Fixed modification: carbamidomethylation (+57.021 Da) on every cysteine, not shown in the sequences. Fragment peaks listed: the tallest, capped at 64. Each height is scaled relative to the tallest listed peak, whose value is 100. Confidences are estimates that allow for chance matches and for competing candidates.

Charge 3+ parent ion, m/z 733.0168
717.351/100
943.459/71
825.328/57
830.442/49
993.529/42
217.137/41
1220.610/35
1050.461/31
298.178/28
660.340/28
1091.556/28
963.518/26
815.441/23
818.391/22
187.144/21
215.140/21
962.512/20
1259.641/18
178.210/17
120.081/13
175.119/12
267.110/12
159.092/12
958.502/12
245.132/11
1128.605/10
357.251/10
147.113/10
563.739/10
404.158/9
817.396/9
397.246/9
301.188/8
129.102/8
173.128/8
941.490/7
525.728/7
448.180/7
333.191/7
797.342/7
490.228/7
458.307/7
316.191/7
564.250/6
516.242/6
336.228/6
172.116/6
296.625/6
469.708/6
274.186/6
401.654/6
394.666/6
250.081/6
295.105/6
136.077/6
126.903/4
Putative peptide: EHEEYHIMGLQLGPTEASR, almost certain
Mods: none
Explained intensity: 35%
Neutral mass: 2196.029 Da
Stretches of unproven order: E1-H2, E3-H6, P14-E16, A17-S18
Annotated peaks: 175.119 y1, 333.191 y3, 660.340 y6, 717.351 y7, 830.442 y8, 958.502 y9, 1128.605 y11, 1259.641 y12, 267.110 b2, 825.328 b6, 469.708 b7++, 563.739 b9++, 941.490 y9-NH3, 404.158 b6-H2O++, 136.077 Y immonium

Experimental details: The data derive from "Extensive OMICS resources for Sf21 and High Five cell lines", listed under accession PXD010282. The study covers Spodoptera frugiperda and Trichoplusia ni. Sample conditions: strain: High Five; material: cells; extract: tryptic peptides, high pH reversed-phase prefractionated; method: MaxQuant Andromeda peak list, HCD FTMS. The proteins underwent trypsin digestion. The software merged each recognised isotope cluster into one peak at charge 1.